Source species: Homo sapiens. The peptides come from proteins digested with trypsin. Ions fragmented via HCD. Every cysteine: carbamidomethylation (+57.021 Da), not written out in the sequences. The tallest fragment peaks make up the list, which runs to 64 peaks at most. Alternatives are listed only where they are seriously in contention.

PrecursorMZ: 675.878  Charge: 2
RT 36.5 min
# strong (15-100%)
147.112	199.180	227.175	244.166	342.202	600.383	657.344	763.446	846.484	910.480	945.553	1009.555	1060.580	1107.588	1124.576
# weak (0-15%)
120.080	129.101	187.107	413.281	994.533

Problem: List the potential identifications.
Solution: ILDVM[Oxidation]YSRLPK
ID confidence: 99%

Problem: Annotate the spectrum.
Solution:
  129.101 y_1-H2O
  147.112 y_1
  199.180 a_2
  227.175 b_2
  244.166 y_2
  342.202 b_3
  600.383 y_5
  763.446 y_6
  846.484 y_7-CH4SO
  910.480 y_7
  945.553 y_8-CH4SO
  1009.555 y_8
  1060.580 y_9-CH4SO
  1107.588 b_9
  1124.576 y_9